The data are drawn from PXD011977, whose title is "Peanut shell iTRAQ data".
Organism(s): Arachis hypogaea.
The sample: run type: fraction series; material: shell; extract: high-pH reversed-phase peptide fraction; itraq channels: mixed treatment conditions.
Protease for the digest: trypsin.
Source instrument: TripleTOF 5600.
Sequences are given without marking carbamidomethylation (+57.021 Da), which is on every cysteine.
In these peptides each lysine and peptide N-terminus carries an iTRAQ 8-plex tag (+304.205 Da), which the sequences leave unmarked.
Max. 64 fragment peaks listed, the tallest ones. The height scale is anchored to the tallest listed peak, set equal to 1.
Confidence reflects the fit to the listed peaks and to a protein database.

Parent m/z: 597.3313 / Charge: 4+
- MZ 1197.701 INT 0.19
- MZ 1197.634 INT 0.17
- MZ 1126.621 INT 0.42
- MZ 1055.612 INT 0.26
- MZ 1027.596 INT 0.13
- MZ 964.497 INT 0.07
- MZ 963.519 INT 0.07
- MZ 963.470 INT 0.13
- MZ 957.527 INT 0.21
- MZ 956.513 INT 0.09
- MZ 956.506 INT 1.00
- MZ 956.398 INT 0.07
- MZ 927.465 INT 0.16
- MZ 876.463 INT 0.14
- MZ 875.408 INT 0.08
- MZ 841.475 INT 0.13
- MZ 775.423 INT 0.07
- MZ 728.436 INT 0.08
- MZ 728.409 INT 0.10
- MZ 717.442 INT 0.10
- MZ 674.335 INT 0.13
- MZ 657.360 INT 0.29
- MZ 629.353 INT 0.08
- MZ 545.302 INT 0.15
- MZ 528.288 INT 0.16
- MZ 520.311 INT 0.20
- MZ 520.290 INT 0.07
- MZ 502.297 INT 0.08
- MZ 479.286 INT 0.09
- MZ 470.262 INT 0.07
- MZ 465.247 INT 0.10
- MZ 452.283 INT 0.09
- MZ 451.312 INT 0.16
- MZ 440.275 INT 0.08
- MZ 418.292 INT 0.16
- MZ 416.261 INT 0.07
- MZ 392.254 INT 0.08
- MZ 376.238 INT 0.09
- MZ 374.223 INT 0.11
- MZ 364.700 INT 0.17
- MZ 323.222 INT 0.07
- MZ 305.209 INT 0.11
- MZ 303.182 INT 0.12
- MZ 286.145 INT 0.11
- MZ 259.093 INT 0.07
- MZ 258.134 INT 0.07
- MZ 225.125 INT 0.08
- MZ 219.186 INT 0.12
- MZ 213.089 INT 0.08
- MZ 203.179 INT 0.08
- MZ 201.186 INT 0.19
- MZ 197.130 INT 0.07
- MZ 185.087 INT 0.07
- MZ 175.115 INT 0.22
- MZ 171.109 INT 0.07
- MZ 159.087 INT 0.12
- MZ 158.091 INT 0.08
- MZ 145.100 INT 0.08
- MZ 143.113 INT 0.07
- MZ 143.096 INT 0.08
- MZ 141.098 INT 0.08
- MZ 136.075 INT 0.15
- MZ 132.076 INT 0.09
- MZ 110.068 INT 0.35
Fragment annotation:
y2: 303.182
y3: 416.261
y4: 545.302
y5: 674.335
y8: 963.470
b2: 520.311
b3: 657.360
b4: 728.409
b4++: 364.700
b5: 841.475
b6: 956.513
b7++: 528.288
b8: 1126.621
b9: 1197.634
y1-NH3: 158.091
y2-NH3: 286.145
b2-H2O: 502.297
intact tag: 305.209
Sequence: SQHALDVAALLSTTEELQR (near certain, 99%)
PTMs: only the fixed ones
Formula: C95[13C]7H172N29[15N]O35
Calculated monoisotopic mass: 2385.2807 Da
Share of listed intensity explained: 31%
Cleavages seen: 13 of 18
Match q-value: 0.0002
Observed mass: 2385.296 Da
Order taken from the database: S1-Q2, S12-T14, Q18-R19